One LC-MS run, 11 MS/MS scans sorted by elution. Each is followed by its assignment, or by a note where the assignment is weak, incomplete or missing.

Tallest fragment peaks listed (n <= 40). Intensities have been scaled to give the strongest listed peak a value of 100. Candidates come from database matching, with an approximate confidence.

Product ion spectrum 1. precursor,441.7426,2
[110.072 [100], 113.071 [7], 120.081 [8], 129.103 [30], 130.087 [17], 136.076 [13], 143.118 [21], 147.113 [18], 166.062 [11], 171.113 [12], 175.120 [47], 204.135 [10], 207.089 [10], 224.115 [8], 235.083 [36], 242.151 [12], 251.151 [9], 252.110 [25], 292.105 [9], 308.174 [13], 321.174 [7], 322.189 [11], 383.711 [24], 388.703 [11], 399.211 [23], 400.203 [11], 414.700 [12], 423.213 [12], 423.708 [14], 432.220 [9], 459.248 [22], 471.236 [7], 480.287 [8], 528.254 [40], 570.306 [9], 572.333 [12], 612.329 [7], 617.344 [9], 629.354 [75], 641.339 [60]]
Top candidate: AGILESHR - 0.95
Modified residues: none; Chemical formula: C37H63N13O12; Error: -1.4 ppm; Matched intensity: 36%
Ion assignments:
110.072  imm H
175.120  y1
242.151  b3
321.174  y5^2
399.211  y3
528.254  y4
641.339  y5

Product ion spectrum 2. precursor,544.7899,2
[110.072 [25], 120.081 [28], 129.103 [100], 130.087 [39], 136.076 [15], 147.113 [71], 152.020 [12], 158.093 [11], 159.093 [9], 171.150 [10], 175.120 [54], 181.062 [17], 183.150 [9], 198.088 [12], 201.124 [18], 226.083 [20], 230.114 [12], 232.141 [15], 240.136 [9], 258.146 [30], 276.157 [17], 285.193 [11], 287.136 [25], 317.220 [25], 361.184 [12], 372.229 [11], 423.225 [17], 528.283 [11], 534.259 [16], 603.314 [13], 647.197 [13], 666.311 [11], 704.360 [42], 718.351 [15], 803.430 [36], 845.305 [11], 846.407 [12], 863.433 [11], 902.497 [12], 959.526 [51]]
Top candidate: LSAVAQSAADR - 0.90
Modified residues: none; Chemical formula: C44H77N15O17; Error: +2.8 ppm; Matched intensity: 12%
Ion assignments:
158.093  y1-17
175.120  y1
201.124  b2
361.184  y3
718.351  y7
Probable co-eluting peptide: KGVVTLEEGR, 2+, precursor 544.31. Ions: y2 232.141, b3 285.193, y5 603.314, y6 704.360, y7 803.430, y8 902.497

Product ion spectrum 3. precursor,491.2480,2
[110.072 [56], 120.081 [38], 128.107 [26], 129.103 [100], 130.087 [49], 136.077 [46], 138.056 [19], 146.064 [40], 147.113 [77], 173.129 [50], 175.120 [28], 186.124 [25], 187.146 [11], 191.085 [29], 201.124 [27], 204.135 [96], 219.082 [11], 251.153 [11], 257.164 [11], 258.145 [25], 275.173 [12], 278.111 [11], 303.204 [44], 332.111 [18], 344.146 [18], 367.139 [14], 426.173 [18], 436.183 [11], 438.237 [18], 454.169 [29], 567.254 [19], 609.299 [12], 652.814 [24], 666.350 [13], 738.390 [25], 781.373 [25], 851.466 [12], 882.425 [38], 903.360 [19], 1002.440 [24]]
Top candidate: VTDDLYQK - 0.99
Modified residues: none; Chemical formula: C43H68N10O16; Error: -0.0 ppm; Matched intensity: 45%
Ion assignments:
129.103  y1-18
130.087  y1-17
136.077  imm Y
147.113  y1
173.129  a2
201.124  b2
257.164  y2-18
258.145  y2-17
275.173  y2
332.111  TDD internal
344.146  DDL internal
438.237  y3
666.350  y5
781.373  y6
882.425  y7

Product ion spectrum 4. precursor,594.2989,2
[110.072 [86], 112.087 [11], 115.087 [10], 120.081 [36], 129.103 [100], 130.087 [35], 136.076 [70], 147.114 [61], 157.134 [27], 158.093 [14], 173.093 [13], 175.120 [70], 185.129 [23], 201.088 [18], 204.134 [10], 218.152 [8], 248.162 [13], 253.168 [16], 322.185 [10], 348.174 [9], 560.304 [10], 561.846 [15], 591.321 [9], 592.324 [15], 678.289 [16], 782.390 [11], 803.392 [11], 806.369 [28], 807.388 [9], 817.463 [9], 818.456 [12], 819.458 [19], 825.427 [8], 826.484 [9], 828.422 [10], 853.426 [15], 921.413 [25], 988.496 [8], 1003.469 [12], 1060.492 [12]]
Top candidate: ALAENEGDGIAK - 0.90
Modified residues: none; Chemical formula: C49H82N14O20; Error: +0.2 ppm; Matched intensity: 32%
Ion assignments:
129.103  y1-18
130.087  y1-17
147.114  y1
157.134  a2
185.129  b2
218.152  y2
560.304  y6
803.392  y8
1003.469  y10

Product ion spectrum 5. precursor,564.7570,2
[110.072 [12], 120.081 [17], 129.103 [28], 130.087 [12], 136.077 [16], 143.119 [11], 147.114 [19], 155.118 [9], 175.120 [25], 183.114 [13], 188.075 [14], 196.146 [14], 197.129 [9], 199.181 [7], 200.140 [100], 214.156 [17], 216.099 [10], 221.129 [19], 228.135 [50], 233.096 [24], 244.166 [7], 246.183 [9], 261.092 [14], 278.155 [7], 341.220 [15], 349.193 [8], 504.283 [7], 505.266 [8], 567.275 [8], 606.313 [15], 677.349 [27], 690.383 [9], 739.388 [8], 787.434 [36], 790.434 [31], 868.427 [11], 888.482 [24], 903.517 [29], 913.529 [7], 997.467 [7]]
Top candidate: MEEYNLAMK - 0.99
Modified residues: none; Chemical formula: C48H77N11O16S2; Error: +0.3 ppm; Matched intensity: 22%
Ion assignments:
129.103  y1-18
130.087  y1-17
136.077  imm Y
147.114  y1
233.096  a2
261.092  b2
278.155  y2
349.193  y3
739.388  y6
868.427  y7
997.467  y8

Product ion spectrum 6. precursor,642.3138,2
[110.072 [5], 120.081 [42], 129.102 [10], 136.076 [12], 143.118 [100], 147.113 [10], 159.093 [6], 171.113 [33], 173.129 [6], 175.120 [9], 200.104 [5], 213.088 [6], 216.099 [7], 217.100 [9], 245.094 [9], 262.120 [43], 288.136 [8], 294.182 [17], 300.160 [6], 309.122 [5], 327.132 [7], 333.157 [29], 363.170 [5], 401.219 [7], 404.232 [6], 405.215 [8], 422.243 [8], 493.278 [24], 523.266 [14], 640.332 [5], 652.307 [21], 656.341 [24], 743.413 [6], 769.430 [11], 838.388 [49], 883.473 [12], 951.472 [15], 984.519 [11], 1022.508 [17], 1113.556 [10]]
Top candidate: FNALWEANYR - 0.99
Modified residues: none; Chemical formula: C60H82N16O16; Error: +2.8 ppm; Matched intensity: 42%
Ion assignments:
120.081  imm F
136.076  imm Y
159.093  imm W
175.120  y1
245.094  b2-17
262.120  b2
333.157  b3
523.266  y4
652.307  y5
838.388  y6
951.472  y7
1022.508  y8
Probable co-eluting peptide: GIETNLYAQFK, 2+, precursor 642.34. Ions: y1 147.113, b2 171.113, y2 294.182, y3 422.243, y4 493.278, y5 656.341, y6 769.430, y7 883.473, y8 984.519, y9 1113.556

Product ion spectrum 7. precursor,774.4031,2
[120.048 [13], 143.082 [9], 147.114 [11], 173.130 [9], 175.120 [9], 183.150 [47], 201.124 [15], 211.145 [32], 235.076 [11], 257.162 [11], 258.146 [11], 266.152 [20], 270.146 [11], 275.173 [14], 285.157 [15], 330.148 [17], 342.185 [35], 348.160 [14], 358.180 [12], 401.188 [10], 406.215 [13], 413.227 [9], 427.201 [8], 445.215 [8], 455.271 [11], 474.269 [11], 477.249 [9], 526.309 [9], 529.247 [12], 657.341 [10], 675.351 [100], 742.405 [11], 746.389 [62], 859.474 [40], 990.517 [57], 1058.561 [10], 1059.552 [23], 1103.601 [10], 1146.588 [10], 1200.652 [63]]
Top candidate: ISM[Oxidation]PIMIAPTAMQK - 0.99
Modified residues: oxidation on M3; Chemical formula: C67H118N16O19S3; Error: -0.3 ppm; Matched intensity: 85%
Ion assignments:
147.114  y1
173.130  a2
183.150  PI-28 internal
201.124  b2
211.145  PI internal
235.076  SM[Oxidation] internal
257.162  y2-18
258.146  y2-17
270.146  APT internal
275.173  y2
330.148  b3-18
342.185  PIM internal
348.160  b3
358.180  M[Oxidation]PI internal
401.188  PTAM internal
406.215  y3
413.227  MIAP internal
427.201  b4-18
445.215  b4
455.271  PIMI internal
477.249  y4
526.309  PIMIA internal
529.247  PTAMQ internal
657.341  y6-18
675.351  y6
742.405  precursor-64^2
746.389  y7
859.474  y8
990.517  y9
1103.601  y10
1200.652  y11

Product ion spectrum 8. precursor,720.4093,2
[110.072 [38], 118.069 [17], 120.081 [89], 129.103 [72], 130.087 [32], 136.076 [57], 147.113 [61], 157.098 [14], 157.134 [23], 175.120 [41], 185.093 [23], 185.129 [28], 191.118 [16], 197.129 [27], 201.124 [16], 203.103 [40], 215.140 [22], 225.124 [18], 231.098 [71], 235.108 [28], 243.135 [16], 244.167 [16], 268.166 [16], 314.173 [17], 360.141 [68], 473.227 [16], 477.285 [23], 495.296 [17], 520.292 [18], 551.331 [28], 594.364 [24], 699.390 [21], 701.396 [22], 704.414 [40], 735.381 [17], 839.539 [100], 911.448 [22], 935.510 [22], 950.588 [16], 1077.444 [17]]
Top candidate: TEELQPAVLNVVK - 0.90
Modified residues: none; Chemical formula: C64H110N16O21; Error: +0.6 ppm; Matched intensity: 41%
Ion assignments:
129.103  y1-18
130.087  y1-17
147.113  y1
203.103  a2
231.098  b2
268.166  PAV internal
360.141  b3
473.227  b4
495.296  PAVLN internal
594.364  PAVLNV internal
839.539  y8

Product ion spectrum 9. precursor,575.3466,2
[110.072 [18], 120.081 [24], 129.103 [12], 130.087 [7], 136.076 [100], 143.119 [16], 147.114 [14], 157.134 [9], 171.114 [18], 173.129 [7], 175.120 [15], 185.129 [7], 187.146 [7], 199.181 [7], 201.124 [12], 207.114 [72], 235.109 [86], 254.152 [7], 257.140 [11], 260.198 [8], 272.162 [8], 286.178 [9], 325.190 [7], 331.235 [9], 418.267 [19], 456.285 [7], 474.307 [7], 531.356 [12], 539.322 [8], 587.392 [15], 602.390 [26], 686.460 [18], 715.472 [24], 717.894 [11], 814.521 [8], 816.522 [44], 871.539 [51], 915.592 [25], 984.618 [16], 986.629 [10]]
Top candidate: YAVTLALSALK - 0.99
Modified residues: none; Chemical formula: C54H92N12O15; Error: -1.6 ppm; Matched intensity: 71%
Ion assignments:
129.103  y1-18
130.087  y1-17
136.076  imm Y
143.119  AV-28 internal
147.114  y1
157.134  LA-28 internal
171.114  AV internal
173.129  VT-28 internal
185.129  LA internal
201.124  VT internal
207.114  a2
235.109  b2
254.152  AVT-18 internal
260.198  y2
272.162  AVT internal
286.178  TLA internal
331.235  y3
418.267  y4
531.356  y5
602.390  y6
715.472  y7
816.522  y8
915.592  y9
986.629  y10

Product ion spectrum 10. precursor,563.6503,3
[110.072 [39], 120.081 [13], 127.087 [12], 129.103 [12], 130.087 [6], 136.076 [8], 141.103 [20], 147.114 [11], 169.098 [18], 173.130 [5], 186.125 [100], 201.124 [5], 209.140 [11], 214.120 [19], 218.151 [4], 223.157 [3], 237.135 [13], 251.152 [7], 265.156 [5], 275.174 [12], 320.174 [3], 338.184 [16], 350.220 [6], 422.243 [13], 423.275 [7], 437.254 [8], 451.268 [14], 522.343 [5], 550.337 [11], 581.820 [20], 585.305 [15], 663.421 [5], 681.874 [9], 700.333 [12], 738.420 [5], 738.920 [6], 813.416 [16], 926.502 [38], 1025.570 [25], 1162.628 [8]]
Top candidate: NVISLHVLLDYFGAK - 0.99
Modified residues: none; Chemical formula: C80H125N19O21; Error: -0.4 ppm; Matched intensity: 85%
Ion assignments:
110.072  imm H
120.081  imm F
129.103  y1-18
130.087  y1-17
136.076  imm Y
147.114  y1
186.125  a2
201.124  y2-17
209.140  HV-28 internal
214.120  b2
218.151  y2
223.157  LH-28 internal
237.135  HV internal
251.152  LH internal
275.174  y3
320.174  SLH-18 internal
338.184  SLH internal
350.220  LHV internal
422.243  y4
437.254  SLHV internal
451.268  ISLH internal
581.820  y10^2
585.305  y5
681.874  y12^2
700.333  y6
738.420  y13^2
738.920  y13^2 isotope
813.416  y7
926.502  y8
1025.570  y9
1162.628  y10

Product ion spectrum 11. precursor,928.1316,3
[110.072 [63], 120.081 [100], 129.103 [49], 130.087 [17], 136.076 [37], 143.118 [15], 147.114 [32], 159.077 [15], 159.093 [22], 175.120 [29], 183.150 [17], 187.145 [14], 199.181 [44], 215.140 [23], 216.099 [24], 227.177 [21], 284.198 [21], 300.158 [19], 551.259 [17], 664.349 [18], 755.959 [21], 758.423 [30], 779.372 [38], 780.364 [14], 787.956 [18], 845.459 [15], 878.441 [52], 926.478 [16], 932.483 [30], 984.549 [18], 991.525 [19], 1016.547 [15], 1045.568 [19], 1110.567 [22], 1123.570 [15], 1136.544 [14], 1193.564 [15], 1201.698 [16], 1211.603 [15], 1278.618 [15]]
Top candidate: LLGIDDENAPTRDDLAAALEEINEGK - 0.60; or none of these - 0.40
Ion assignments:
129.103  y1-18
130.087  y1-17
147.114  y1
199.181  a2
227.177  b2
284.198  b3
1193.564  y22^2
1278.618  y24^2

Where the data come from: The protease used was trypsin. The method of fragmentation was HCD.